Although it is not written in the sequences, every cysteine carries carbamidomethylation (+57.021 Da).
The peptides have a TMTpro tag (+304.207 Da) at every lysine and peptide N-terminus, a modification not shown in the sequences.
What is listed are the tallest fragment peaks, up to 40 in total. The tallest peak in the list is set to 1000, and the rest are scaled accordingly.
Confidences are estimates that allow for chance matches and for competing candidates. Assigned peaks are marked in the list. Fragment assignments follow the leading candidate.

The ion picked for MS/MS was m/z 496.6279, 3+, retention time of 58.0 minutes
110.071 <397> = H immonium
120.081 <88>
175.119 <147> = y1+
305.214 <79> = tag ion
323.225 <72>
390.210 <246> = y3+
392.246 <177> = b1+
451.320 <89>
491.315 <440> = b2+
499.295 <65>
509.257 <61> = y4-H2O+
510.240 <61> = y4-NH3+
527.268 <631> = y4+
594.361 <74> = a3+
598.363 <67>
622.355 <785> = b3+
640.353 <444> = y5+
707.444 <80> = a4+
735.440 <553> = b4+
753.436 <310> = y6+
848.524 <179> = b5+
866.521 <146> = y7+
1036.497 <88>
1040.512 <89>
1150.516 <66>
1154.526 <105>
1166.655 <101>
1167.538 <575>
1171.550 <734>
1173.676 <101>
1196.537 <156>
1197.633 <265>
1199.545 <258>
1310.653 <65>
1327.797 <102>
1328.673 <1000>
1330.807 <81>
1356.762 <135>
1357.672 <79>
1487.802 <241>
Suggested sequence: SVMLLLHSQR (confidence 0.98)
Modified residues: only the fixed ones | Error: +0.3 ppm | Backbone bonds with an ion: 8 of 9 | From protein: Teneurin transmembrane protein 1 (Tenm1, A0ABK0LR19) | Residues: 1926-1935 | Species: Rattus norvegicus | Precursor neutral mass: 1486.862 Da

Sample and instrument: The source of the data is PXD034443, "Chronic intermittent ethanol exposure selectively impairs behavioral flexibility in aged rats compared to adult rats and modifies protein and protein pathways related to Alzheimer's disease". The origin of the sample is Rattus norvegicus. Experimental condition: material: hippocampus; time: aged (70 weeks old at start); tmt mix: ethanol gavage and water gavage rats; fraction: 21. Enzyme: trypsin. Acquired on Q Exactive HF.